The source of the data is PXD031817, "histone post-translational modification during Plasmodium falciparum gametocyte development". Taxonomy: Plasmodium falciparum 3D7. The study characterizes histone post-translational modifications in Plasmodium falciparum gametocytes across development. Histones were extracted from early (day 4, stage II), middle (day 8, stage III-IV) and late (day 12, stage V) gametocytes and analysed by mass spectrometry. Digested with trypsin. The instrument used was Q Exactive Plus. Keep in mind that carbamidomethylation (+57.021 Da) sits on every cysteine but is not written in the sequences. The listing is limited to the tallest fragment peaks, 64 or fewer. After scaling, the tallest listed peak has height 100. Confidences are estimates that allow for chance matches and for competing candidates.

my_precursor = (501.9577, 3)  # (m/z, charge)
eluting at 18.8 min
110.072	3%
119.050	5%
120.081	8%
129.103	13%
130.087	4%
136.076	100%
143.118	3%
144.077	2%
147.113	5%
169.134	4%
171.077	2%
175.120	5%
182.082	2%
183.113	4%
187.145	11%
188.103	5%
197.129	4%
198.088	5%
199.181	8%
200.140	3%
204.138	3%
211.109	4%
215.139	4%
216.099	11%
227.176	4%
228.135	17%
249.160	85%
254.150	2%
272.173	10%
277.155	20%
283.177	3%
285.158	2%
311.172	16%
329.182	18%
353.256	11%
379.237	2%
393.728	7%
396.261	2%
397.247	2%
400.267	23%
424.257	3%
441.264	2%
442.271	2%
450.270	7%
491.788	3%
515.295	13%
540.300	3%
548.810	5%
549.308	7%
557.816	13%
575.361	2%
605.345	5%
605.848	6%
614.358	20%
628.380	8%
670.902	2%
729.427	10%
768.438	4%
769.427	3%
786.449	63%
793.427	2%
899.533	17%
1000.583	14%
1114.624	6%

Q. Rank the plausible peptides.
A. YIINTIGTIDKPR (firm)

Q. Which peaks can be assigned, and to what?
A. [(136.076, "imm. Y"), (175.120, "y_1"), (187.145, "internal-TI-CO"), (188.103, "internal-NT-CO"), (197.129, "internal-TI-H2O"), (198.088, "internal-NT-H2O"), (199.181, "internal-II-CO"), (200.140, "internal-IN-CO"), (215.139, "internal-TI"), (216.099, "internal-NT"), (227.176, "internal-II"), (228.135, "internal-IN"), (249.160, "a_2"), (272.173, "y_2"), (277.155, "b_2"), (311.172, "internal-INT-H2O"), (329.182, "internal-INT"), (393.728, "y_7 2+"), (400.267, "y_3"), (441.264, "y_8-H2O 2+"), (442.271, "internal-IINT"), (450.270, "y_8 2+"), (491.788, "y_9-H2O 2+"), (515.295, "y_4"), (548.810, "y_10-H2O 2+"), (549.308, "y_10-NH3 2+"), (557.816, "y_10 2+"), (605.848, "y_11-NH3 2+"), (614.358, "y_11 2+"), (628.380, "y_5"), (670.902, "y_12 2+"), (729.427, "y_6"), (768.438, "y_7-H2O"), (769.427, "y_7-NH3"), (786.449, "y_7"), (899.533, "y_8"), (1000.583, "y_9"), (1114.624, "y_10")]